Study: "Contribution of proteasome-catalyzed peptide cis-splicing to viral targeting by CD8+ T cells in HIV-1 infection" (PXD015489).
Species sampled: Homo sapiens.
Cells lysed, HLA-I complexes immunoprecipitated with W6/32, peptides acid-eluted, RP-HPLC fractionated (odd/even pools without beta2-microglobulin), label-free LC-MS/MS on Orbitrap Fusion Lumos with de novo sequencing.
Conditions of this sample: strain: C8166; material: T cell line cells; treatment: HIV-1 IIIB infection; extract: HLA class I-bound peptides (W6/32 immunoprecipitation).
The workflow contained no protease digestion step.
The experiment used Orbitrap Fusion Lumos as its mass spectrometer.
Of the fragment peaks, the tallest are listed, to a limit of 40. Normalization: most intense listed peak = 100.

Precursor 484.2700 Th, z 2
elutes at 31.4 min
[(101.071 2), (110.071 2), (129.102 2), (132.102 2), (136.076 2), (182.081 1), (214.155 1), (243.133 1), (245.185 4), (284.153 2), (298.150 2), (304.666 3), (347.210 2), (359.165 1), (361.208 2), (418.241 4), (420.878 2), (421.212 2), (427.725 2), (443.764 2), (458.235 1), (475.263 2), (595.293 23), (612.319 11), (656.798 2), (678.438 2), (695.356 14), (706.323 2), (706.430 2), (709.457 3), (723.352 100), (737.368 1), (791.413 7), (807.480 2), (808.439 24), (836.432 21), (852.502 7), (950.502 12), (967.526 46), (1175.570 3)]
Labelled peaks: 132.10 [y1 +L], 245.19 [y2 +I], 852.50 [y7], 359.17 [b3 +DSR], 458.24 [b4 +V], 595.29 [b5 +H], 298.15 [b5²⁺], 723.35 [b6 +Q], 836.43 [b7 +I], 418.24 [y7-NH3²⁺], 706.32 [b6-NH3], 695.36 [a6], 808.44 [a7], 475.26 [precursor-H2O²⁺], 967.53 [precursor], 101.07 [imm Q], 110.07 [imm H]
Best match: DSRVHQIL 0.99
Modifications: none; Theoretical neutral mass: 966.5247 Da; Precursor mass error: +0.8 ppm; Bond coverage: 6 of 7; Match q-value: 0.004; Protein: Isobutyryl-CoA dehydrogenase, mitochondrial (ACAD8, Q9UKU7); Residues: 390-397; Taxon: Homo sapiens; Order not fixed by the main ion series: S2-R3